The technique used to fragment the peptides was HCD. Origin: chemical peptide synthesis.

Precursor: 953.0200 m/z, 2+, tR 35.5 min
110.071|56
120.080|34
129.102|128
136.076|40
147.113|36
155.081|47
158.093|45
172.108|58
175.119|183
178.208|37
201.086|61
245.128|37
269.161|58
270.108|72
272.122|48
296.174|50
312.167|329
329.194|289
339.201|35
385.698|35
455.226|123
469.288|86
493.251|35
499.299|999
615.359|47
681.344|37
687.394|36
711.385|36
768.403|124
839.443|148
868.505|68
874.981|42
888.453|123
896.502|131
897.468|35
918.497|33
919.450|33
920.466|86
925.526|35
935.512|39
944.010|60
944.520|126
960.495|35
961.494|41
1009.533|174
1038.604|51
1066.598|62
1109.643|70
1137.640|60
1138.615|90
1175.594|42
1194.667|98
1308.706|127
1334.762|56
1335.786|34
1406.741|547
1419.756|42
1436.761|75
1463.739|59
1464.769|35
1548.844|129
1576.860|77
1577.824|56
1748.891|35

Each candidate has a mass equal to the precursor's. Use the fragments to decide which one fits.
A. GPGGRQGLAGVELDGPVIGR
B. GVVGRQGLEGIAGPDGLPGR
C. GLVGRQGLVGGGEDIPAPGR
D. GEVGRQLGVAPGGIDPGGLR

Answer: B (GVVGRQGLEGIAGPDGLPGR).

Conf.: 99%
Peaks accounted for:
a2: 129.102
internal GP: 155.081
y1-NH3: 158.093
y1: 175.119
internal GPD: 270.108
y3-NH3: 312.167
y3: 329.194
internal IAGP: 339.201
b5: 469.288
y5: 499.299
y7: 711.385
y8: 768.403
y9: 839.443
a9: 868.505
y18++: 874.981
b9: 896.502
b10-H2O: 935.512
precursor-H2O++: 944.010
precursor-NH3++: 944.520
y11: 1009.533
a11: 1038.604
b11: 1066.598
a12: 1109.643
b12: 1137.640
b13: 1194.667
y14: 1308.706
b15: 1406.741
y15: 1436.761
b16: 1463.739
a17: 1548.844
b17: 1576.860